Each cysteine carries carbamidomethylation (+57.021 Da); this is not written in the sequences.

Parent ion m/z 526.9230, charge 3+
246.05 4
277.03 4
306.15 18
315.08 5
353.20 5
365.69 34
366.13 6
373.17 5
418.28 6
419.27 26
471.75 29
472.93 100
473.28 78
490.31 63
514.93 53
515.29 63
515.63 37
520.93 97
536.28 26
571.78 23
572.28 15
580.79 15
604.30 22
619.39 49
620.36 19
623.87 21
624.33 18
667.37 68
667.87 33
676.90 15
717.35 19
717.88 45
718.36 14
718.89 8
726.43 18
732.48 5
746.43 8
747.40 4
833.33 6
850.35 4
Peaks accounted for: 306.15 (y2+); 419.27 (y3+); 490.31 (y4+); 619.39 (y5+); 732.48 (y6+); 623.87 (y10++); 667.37 (y11++); 717.88 (y12++); 746.43 (y13++); 246.05 (b3+); 580.79 (b11++); 315.08 (b4-H2O+); 471.75 (b9-H2O++); 536.28 (b10-H2O++); 571.78 (b11-H2O++); 520.93 (precursor-H2O+++); 620.36 (y5+ isotope)
Putative peptide: SGTSNDRELEALMR (99%)
Calculated mass: 1577.7468 Da
Share of listed intensity explained: 48%
Backbone bonds with an ion: 9 of 13
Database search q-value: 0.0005
Species: Acidithiobacillus caldus
Stretches of unproven order: N5-E8, M13-R14

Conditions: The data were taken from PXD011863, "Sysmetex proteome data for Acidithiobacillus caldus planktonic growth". The sample was prepared from Acidithiobacillus caldus. Sample conditions: material: planktonic cells. The proteins underwent trypsin digestion. Acquired on LTQ Orbitrap Elite. Fragments were measured at unit resolution, so match them within 0.5 m/z.